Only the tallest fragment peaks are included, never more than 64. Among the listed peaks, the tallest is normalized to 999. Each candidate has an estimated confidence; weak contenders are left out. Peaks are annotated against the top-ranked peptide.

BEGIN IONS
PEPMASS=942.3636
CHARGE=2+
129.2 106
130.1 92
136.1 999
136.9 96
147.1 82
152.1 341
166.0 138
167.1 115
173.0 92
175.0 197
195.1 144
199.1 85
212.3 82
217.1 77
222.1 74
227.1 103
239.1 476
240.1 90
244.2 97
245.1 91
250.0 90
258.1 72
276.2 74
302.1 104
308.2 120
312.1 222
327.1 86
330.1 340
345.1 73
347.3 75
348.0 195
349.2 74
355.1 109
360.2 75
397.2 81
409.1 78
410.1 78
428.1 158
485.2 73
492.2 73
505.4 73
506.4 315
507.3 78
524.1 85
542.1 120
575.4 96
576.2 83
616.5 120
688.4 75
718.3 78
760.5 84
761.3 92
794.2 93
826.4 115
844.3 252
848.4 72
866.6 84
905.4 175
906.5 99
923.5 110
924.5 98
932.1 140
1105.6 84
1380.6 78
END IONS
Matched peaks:
y1 175.0
y4 506.4
b2 239.1
y2-18 244.2
y5-98 575.4
y7-98 761.3
y8-98 848.4
y9-98 905.4
y11-98 1105.6
y14-98 1380.6
b2-17 222.1
b3-98 308.2
y9-98 M+1 906.5
Rank 1: THS(ph)TSSSIGSGES(ph)PFSR, probability 0.75; alternatively THS(ph)TS(ph)SSIGSGESPFSR, probability 0.05; alternatively another sequence or form, probability 0.20

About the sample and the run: Sample organism: Mus musculus. Measurements were performed with Orbitrap Fusion Lumos as the instrument. Expect fragment mass errors of up to 0.5 m/z.